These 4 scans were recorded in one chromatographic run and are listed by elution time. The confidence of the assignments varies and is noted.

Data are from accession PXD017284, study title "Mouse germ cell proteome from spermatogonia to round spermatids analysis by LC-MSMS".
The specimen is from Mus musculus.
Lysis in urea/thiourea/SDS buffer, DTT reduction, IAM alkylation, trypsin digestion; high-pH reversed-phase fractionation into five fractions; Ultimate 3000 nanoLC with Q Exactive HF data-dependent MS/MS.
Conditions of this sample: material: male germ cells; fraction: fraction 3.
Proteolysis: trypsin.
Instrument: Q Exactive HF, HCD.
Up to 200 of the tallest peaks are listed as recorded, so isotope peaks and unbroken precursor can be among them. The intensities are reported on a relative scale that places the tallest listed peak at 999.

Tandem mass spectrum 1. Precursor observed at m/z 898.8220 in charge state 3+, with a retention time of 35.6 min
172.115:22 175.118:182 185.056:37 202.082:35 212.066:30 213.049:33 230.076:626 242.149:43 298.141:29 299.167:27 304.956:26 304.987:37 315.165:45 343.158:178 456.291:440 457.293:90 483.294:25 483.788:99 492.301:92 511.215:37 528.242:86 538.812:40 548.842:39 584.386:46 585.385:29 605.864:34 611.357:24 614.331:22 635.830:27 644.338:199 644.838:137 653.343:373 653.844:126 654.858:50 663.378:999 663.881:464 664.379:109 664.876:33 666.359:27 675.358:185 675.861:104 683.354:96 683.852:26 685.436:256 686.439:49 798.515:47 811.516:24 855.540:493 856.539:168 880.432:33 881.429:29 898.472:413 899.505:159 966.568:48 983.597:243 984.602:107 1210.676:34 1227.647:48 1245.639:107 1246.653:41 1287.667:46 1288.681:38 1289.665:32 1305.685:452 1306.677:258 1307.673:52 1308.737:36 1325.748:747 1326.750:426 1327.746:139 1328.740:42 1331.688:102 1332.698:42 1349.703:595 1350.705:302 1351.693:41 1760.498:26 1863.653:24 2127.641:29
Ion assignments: none made
Peptide call: unknown

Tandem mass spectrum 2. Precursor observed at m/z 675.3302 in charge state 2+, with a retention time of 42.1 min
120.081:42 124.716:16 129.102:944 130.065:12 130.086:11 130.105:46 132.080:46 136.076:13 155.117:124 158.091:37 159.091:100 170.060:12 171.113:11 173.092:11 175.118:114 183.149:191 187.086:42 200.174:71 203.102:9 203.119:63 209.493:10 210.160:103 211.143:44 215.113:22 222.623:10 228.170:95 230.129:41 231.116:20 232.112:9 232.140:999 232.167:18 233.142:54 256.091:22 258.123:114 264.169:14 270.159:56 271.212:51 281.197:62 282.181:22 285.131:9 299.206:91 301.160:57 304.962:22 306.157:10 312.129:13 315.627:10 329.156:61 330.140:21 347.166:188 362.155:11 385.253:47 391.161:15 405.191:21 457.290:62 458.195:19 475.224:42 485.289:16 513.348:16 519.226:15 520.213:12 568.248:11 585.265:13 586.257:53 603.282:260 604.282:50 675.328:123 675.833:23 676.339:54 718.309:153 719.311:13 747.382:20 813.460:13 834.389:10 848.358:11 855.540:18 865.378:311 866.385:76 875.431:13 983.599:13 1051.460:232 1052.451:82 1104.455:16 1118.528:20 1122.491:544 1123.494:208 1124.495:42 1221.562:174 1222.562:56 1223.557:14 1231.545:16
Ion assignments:
175.118 y1 +R
232.140 y2 +G
347.166 y3 +N[Deamidated]
475.224 y4 +Q
603.282 y5 +Q
718.309 y6 +D
865.378 y7 +F
1051.460 y8 +W
1122.491 y9 +A
1221.562 y10 +V
228.170 b2 +KV
299.206 b3 +A
485.289 b4 +W
747.382 b6 +FD
875.431 b7 +Q
1118.528 b9 +QN[Deamidated]
158.091 y1-NH3
215.113 y2-NH3
329.156 y3-H2O
330.140 y3-NH3
458.195 y4-NH3
586.257 y5-NH3
848.358 y7-NH3
210.160 b2-H2O
211.143 b2-NH3
281.197 b3-H2O
282.181 b3-NH3
200.174 a2
271.212 a3
457.290 a4
675.328 precursor++
171.113 int. VA
230.129 int. AW-CO
258.123 int. AW
391.161 int. FDQ
405.191 int. AWF
120.081 immonium F
159.091 immonium W
233.142 y2 M+1
604.282 y5 M+1
675.833 precursor++ M+1
719.311 y6 M+1
866.385 y7 M+1
1123.494 y9 M+1
1124.495 y9 M+2
1222.562 y10 M+1
1223.557 y10 M+2
Peptide call: KVAWFDQQN[Deamidated]GR, firm
Mods: deamidation on N9 | Backbone bonds with an ion: 10 of 10 | Taxon: Mus musculus

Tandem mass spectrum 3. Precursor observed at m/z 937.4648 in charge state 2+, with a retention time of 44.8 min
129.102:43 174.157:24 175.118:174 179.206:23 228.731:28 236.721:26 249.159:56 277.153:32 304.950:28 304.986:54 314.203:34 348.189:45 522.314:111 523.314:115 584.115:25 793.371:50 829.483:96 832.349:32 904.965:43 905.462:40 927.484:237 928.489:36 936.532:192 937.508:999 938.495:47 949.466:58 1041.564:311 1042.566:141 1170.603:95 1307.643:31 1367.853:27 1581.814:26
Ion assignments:
175.118 y1 +R
829.483 y9
1041.564 y11 +PD
1170.603 y12 +E
277.153 b2 +LY
348.189 b3 +A
832.349 b7
793.371 b16++
927.484 y10-NH3
249.159 a2
904.965 precursor-CH4SO++
905.462 precursor-CH4SO++ M+1
928.489 y10-NH3 M+1
1042.566 y11 M+1
Peptide call: LYAAM[Oxidation]HEPDGVAGVSAIR isolated at M+1, good
Mods: oxidation on M5 | Backbone bonds with an ion: 7 of 17 | Taxon: Mus musculus

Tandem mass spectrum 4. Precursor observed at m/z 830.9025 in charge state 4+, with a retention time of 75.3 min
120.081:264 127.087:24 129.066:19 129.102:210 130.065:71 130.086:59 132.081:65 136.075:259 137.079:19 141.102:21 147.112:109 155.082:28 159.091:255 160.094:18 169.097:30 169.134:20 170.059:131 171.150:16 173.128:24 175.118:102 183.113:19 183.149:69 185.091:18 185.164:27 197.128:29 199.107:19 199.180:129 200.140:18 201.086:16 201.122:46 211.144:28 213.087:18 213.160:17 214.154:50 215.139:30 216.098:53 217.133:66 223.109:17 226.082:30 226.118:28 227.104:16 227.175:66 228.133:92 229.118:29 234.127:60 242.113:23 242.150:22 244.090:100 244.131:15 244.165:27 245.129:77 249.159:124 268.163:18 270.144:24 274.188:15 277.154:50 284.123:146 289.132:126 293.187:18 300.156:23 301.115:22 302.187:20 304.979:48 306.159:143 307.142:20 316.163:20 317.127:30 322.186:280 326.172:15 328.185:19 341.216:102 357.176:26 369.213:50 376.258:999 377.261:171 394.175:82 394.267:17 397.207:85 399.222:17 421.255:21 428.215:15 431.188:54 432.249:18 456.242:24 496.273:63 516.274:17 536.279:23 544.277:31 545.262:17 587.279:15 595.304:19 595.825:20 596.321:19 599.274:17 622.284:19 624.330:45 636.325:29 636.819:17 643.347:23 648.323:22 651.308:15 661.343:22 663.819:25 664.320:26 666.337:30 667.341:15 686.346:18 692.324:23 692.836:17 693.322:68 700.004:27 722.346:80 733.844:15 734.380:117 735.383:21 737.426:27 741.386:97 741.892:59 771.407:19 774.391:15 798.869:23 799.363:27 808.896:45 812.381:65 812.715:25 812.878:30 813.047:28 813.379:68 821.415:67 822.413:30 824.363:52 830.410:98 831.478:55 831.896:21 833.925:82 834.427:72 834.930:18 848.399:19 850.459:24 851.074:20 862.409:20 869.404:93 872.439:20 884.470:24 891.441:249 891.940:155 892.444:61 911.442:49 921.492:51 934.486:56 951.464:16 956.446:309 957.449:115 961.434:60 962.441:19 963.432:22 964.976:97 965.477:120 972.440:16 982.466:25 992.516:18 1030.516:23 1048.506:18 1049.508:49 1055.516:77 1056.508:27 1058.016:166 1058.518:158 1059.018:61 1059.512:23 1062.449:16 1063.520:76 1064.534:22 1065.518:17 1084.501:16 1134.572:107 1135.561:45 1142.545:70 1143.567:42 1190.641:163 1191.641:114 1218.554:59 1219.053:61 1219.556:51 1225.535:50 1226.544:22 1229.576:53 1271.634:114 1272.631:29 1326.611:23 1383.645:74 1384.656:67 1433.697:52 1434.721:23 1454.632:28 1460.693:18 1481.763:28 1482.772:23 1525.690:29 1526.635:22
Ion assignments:
147.112 y1 +K
307.142 y2 +C[Carbamidomethyl]
394.175 y3 +S
622.284 y5 +LD
693.322 y6 +A
824.363 y7 +M
961.434 y8 +H
1225.535 y10 +YT
1454.632 y12 +TQ
1525.690 y13 +A
862.409 y15++ +VV
1218.554 y21++
245.129 b2 +FP
316.163 b3 +A
431.188 b4 +D
544.277 b5 +L
643.347 b6 +V
771.407 b7 +Q
129.102 y1-H2O
130.086 y1-NH3
289.132 y2-H2O
217.133 a2
120.081 immonium F
136.075 immonium Y
137.079 immonium Y M+1
962.441 y8 M+1
1219.053 y21++ M+1
1219.556 y21++ M+2
1226.544 y10 M+1
Peptide call: FPADLVQIPEDKENVVATQYTHMALDSC[Carbamidomethyl]K isolated at M+1, good
Mods: carbamidomethylation on C28 | Backbone bonds with an ion: 18 of 28 | Taxon: Mus musculus